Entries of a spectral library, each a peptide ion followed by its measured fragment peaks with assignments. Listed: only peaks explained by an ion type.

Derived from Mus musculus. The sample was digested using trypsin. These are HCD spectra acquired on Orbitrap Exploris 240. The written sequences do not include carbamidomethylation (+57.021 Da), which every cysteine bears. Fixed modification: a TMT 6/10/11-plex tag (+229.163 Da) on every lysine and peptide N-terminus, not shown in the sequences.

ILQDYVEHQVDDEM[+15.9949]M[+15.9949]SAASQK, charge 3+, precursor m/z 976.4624
110.070;100 (H immonium)
136.074;20 (Y immonium)
230.166;72 (whole tag)
249.094;7 (internal EH-H2O)
266.121;15 (internal HQ)
267.104;8 (internal EH)
315.255;11 (a1)
343.249;24 (b1)
376.270;40 (y1)
456.332;13 (b2)
504.327;17 (y2)
584.388;11 (b3)
591.357;44 (y3)
614.323;29 (b8++)
662.393;34 (y4)
678.349;32 (b9++)
699.412;85 (b4)
727.883;9 (b10++)
733.429;28 (y5)
785.395;10 (b11++)
785.898;11 (b11++ isotope)
820.459;37 (y6)
834.479;8 (a5)
842.908;30 (b12++)
862.472;50 (b5)
903.495;26 (y7-CH4SO)
907.428;8 (b13++)
907.933;16 (b13++ isotope)
933.545;8 (a6)
961.542;49 (b6)
967.490;7 (y7)
1062.588;11 (a7)
1090.579;90 (b7)
1199.640;6 (a8)
1227.634;12 (b8)
Confidence in the match: near certain, 99%

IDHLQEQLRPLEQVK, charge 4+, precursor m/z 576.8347
110.070;65 (H immonium)
230.167;25 (whole tag)
240.095;3 (internal QE-H2O)
242.146;4 (internal LQ)
253.089;3 (internal DH)
258.105;5 (internal QE)
298.169;30 (b3++)
315.254;4 (a1)
343.249;6 (b1)
354.711;4 (b4++)
376.270;33 (y1)
418.739;4 (b5++)
458.274;100 (b2)
475.337;13 (y2)
483.259;5 (b6++)
547.287;6 (b7++)
549.837;5 (y7++)
567.337;19 (a3)
586.367;6 (y3-NH3)
595.331;75 (b3)
603.394;12 (y3)
606.380;7 (y8++)
661.894;5 (y9-NH3++)
670.407;17 (y9++)
673.365;3 (b9-NH3++)
680.419;4 (a4)
708.413;11 (b4)
725.921;6 (y10-H2O++)
732.434;6 (y4)
734.926;30 (y10++)
789.949;3 (y11-H2O++)
790.442;20 (y11-NH3++)
798.954;37 (y11++)
851.464;4 (b12++)
851.967;6 (b12++ isotope)
855.494;7 (y12++)
942.566;20 (y6)
1442.785;4 (b10-NH3)
Confidence in the match: near certain, 99%

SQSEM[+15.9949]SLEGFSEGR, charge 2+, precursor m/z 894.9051
112.085;2 (R-NH3 immonium)
120.079;7 (F immonium)
158.090;5 (y1-NH3)
175.116;10 (y1)
215.111;5 (y2-NH3)
230.167;20 (whole tag)
232.137;15 (y2)
289.203;5 (a1)
317.197;11 (b1)
361.177;3 (y3)
417.260;6 (a2)
431.181;2 (y4-NH3)
445.254;9 (b2)
448.207;3 (y4)
504.290;5 (a3)
532.285;8 (b3)
633.331;16 (a4)
635.270;2 (y6-NH3)
652.294;26 (y6)
661.325;16 (b4)
744.359;7 (b5-CH4SO)
781.336;4 (y7)
808.355;2 (b5)
831.391;12 (b6-CH4SO)
862.904;100 (precursor-CH4SO++)
944.472;6 (b7-CH4SO)
963.436;2 (y9-H2O)
981.447;11 (y9)
1064.483;10 (y10-CH4SO)
1073.513;8 (b8-CH4SO)
1130.531;9 (b9-CH4SO)
1193.517;4 (y11-CH4SO)
1277.604;2 (b10-CH4SO)
1280.553;10 (y12-CH4SO)
1408.610;5 (y13-CH4SO)
1493.674;2 (b12-CH4SO)
Confidence in the match: near certain, 99%

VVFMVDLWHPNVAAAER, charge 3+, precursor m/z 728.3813
110.070;83 (H immonium)
120.079;5 (F immonium)
158.090;3 (y1-NH3)
159.089;34 (W immonium)
175.116;14 (y1)
212.100;11 (internal PN)
230.166;11 (whole tag)
235.115;8 (internal HP)
247.140;2 (internal VF)
301.239;6 (a1)
304.157;2 (y2)
311.167;10 (internal PNV)
329.232;14 (b1)
382.203;5 (internal PNVA)
414.217;3 (y8++)
428.300;17 (b2)
446.229;6 (y4)
453.239;3 (internal PNVAA)
473.739;3 (y9-H2O++)
500.237;2 (y5-NH3)
517.265;12 (y5)
575.367;22 (b3)
616.333;9 (y6)
678.408;2 (a4)
706.404;29 (b4)
713.345;5 (y7-NH3)
730.370;14 (y7)
805.472;16 (b5)
810.397;7 (y8-NH3)
827.422;100 (y8)
920.496;82 (b6)
964.475;11 (y9)
1005.586;7 (a7)
1033.577;25 (b7)
1150.559;5 (y10)
1191.660;6 (a8)
1219.653;3 (b8)
Confidence in the match: near certain, 99%

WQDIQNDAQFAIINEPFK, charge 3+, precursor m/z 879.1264
120.079;32 (F immonium)
230.073;13 (internal ND)
230.166;30 (whole tag)
301.109;7 (internal NDA)
347.166;5 (internal AQF)
358.130;10 (internal QND)
376.270;40 (y1)
416.244;6 (b1)
429.166;8 (internal QNDA)
523.336;13 (y2)
544.299;14 (b2)
620.387;100 (y3)
659.324;57 (b3)
731.415;9 (y4-H2O)
749.425;9 (y4)
772.407;61 (b4)
846.442;8 (y5-NH3)
863.470;28 (y5)
900.462;38 (b5)
976.551;17 (y6)
1014.506;9 (b6)
1089.638;6 (y7)
1129.527;24 (b7)
1160.668;6 (y8)
1183.542;4 (b8-NH3)
1200.565;27 (b8)
1328.625;13 (b9)
1475.689;5 (b10)
Confidence in the match: near certain, 99%